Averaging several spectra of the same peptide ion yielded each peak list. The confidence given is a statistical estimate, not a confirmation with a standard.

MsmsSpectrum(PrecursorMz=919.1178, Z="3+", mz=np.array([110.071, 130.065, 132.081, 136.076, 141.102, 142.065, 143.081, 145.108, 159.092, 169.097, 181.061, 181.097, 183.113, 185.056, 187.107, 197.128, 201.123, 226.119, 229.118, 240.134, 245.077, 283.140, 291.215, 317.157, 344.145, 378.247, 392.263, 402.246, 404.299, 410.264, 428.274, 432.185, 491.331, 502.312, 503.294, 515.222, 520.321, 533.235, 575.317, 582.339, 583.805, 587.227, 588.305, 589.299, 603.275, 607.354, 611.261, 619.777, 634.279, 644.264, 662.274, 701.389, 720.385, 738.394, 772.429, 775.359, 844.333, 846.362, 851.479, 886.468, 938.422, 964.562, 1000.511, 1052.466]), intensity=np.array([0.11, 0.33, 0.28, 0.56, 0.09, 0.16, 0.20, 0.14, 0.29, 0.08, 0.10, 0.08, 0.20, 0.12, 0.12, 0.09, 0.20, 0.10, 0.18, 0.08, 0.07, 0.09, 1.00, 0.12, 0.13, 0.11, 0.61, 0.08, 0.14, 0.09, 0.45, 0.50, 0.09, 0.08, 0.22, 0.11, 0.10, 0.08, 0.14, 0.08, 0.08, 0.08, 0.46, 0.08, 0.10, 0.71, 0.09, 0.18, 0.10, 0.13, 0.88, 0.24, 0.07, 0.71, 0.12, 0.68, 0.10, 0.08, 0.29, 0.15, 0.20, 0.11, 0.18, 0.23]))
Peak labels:
291.215,y1
428.274,y2
588.305,y3
701.389,y4
772.429,y5
886.468,y6
1000.511,y7
317.157,b2
432.185,b3
533.235,b4
662.274,b5
775.359,b6
938.422,b7
1052.466,b8
410.264,y2-H2O
515.222,b4-H2O
644.264,b5-H2O
634.279,a5
110.071,Imm-H
136.076,Imm-Y
159.092,Imm-W
145.108,tag ion
589.299,y3 M+1
Likeliest peptide: (itraq4)-GDDTEIYNWYQLLNNALC(cam)HK(itraq4) - firm, 99%
PTMs: an iTRAQ 4-plex tag on the N-terminus, carbamidomethylation on C18 and an iTRAQ 4-plex tag on K20; Calculated monoisotopic mass: 2754.3315 Da; Matched intensity: 50%; Order not shown by the fragments: G1-D2, W9-L13

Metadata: This sample is of Plasmodium falciparum origin. Fragment ions were generated by HCD.